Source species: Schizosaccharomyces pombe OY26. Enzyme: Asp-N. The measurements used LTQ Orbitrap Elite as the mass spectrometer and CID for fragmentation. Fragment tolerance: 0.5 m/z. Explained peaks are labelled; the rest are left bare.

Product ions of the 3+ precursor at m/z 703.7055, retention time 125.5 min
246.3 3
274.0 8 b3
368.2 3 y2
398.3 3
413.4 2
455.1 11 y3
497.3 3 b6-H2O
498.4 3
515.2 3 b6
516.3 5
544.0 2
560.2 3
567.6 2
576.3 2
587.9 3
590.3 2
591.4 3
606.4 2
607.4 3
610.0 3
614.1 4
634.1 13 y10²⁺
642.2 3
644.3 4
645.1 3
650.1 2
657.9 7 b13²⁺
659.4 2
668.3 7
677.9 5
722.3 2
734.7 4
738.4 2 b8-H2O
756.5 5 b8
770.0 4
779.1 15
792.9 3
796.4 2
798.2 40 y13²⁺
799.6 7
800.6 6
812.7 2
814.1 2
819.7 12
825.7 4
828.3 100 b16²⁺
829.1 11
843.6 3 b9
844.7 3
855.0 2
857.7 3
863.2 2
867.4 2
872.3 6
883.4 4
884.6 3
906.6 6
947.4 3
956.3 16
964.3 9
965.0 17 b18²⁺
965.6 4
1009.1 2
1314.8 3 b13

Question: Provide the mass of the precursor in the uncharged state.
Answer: By the relation M = (m/z − 1.00728) × 3, M is 2108.095 Da.

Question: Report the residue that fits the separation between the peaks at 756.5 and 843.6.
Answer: The residue matching the gap of 87.1 is serine (S), residue mass 87.0.

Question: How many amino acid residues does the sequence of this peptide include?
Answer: Residues: 19.

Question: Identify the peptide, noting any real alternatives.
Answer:
1. DASAGIQLSPQFVKLVSWY (prob. 99%)

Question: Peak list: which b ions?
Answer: b3, b6, b8, b9, b13, b16 and b18.

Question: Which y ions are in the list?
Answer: y2, y3, y10 and y13.

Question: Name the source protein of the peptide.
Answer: Glyceraldehyde-3-phosphate dehydrogenase 2 (gpd3, O43026), residues 296 to 314; the same sequence is also encoded elsewhere (other genes: 1).